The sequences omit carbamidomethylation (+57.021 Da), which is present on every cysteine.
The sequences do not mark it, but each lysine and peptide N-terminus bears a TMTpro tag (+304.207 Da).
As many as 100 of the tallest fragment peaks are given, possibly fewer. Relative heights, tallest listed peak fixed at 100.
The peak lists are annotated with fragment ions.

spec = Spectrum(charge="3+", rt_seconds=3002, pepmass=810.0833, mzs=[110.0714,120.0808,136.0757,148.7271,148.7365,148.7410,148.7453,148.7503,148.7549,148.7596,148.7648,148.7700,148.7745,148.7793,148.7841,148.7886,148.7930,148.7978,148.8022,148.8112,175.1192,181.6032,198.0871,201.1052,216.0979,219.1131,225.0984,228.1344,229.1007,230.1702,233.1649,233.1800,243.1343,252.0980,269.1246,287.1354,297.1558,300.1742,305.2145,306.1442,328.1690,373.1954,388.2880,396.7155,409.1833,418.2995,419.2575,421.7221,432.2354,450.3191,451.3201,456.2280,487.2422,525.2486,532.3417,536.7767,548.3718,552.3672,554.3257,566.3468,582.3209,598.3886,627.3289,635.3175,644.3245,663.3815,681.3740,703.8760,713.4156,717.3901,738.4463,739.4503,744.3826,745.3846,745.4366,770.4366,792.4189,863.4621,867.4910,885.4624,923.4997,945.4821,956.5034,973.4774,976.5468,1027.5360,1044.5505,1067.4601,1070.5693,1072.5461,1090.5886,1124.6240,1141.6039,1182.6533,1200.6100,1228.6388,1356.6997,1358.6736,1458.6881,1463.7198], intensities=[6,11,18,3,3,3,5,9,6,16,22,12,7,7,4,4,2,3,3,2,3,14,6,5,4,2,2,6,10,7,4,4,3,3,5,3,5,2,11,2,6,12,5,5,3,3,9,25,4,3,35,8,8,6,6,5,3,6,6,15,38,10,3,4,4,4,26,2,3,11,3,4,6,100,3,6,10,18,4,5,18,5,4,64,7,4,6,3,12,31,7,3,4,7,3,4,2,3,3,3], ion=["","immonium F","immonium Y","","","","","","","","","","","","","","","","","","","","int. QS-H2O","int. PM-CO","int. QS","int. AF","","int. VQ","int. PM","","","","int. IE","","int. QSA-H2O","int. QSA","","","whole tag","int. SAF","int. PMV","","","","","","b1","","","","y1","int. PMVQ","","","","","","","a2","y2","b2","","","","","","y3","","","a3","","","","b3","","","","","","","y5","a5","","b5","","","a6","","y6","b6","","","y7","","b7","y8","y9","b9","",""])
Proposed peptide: NYYPMVQSAFIEDDK [99%]
Chemical formula: C98[13C]14H168N20[15N]4O33S
Share of listed intensity explained: 56%
Bond coverage: 12 of 14
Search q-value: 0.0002
Source protein: Epididymis-specific alpha-mannosidase (Man2b2, O54782)
Location: 764-778
Precursor neutral mass: 2427.228 Da
Order not fixed by the main ion series: P4-M5, I11-E12

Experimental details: The biological source of the sample is Mus musculus. Sample conditions: multiplex: pooled TMTpro-16plex channels of mixed experimental conditions. Protease used: trypsin. Instrument and fragmentation method: Orbitrap Eclipse, HCD.